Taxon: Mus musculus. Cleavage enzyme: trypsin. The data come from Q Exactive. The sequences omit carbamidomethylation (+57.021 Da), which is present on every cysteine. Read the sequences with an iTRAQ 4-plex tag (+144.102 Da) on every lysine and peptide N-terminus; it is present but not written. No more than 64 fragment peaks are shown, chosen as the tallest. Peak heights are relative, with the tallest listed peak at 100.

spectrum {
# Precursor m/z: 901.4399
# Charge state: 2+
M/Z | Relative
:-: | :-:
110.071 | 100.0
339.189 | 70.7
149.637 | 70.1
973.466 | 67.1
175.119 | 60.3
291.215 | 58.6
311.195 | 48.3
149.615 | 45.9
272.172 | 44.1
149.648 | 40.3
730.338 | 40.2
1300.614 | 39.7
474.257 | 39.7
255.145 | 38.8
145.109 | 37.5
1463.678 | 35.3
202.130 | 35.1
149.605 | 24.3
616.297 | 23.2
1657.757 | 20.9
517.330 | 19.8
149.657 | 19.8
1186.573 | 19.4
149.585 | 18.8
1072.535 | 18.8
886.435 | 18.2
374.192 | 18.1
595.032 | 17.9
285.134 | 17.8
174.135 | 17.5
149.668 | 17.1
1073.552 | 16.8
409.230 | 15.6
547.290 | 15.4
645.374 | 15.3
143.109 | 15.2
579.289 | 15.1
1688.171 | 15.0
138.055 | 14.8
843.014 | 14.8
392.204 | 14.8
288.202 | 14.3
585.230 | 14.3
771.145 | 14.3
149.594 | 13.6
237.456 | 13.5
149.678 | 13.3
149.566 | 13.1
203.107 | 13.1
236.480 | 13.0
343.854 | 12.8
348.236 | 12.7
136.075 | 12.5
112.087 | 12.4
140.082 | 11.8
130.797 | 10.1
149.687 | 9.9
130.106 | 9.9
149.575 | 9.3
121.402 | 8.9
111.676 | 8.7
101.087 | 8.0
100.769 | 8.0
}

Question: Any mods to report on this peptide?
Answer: No, none.

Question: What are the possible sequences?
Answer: GHYNNVSCAVFHPR
Match probability: 0.99

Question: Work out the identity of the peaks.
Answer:
- imm. H, 110.071
- b2, 339.189
- y8, 973.466
- y1, 175.119
- a2, 311.195
- y2, 272.172
- b5, 730.338
- y11, 1300.614
- a3, 474.257
- y2-NH3, 255.145
- cleaved tag, 145.109
- y12, 1463.678
- b1, 202.130
- b4, 616.297
- y10, 1186.573
- y9, 1072.535
- y7, 886.435
- int. FH, 285.134
- a1, 174.135
- y3, 409.230
- y3-NH3, 392.204
- imm. Y, 136.075
- imm. R-NH3, 112.087